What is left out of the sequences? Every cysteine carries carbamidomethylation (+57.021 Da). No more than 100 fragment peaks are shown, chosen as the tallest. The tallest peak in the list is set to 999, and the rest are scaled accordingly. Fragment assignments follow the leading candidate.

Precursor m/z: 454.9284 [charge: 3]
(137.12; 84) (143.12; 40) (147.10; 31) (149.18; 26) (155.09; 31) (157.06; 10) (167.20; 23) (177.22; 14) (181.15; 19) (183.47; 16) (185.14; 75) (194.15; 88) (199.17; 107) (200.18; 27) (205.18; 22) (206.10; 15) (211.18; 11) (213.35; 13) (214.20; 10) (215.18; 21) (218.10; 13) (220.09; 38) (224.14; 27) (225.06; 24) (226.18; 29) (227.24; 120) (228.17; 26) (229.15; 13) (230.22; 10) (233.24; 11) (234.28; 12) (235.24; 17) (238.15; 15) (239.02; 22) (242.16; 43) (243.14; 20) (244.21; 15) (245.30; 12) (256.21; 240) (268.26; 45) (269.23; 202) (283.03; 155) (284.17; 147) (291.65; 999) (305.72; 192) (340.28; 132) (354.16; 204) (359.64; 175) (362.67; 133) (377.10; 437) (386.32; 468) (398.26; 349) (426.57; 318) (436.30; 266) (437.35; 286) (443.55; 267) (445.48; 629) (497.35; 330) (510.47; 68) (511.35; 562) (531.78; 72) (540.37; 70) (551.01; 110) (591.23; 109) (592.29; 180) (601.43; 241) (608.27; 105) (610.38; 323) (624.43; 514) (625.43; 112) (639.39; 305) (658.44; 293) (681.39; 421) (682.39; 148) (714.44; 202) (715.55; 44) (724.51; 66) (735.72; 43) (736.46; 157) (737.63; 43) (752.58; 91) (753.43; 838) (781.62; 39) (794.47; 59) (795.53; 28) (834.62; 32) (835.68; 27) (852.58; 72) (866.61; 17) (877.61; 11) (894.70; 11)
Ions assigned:
* 155.09 = y1 +K(+8.01)
* 511.35 = y4 +INE
* 639.39 = y5 +Q
* 753.43 = y6 +N
* 377.10 = y6^2
* 608.27 = y10^2
* 497.35 = b4
* 610.38 = b5 +I
* 305.72 = b5^2
* 724.51 = b6 +N
* 362.67 = b6^2
* 852.58 = b7 +Q
* 426.57 = b7^2
* 137.12 = y1-H2O
* 256.21 = a2 or y4^2
* 284.17 = y2 or b2
* 398.26 = y3 or b3
Interpretation: FK(+8.01)NVINQINEK(+8.01) (prob. 50%) or FK(+8.01)NVINQLNEK(+8.01) (prob. 50%)
The I/L forms fit the peaks equally well.
Neutral mass: 1361.763 Da

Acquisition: organism=Staphylococcus aureus subsp. aureus str. Newman. Sample details: strain: Newman; material: cells; medium: chemically defined medium without methionine; treatment: methionine addition after methionine deprivation; dose: 10 mM methionine. Proteins were cut into peptides with trypsin. MS2 resolution: low (0.5 m/z tolerance).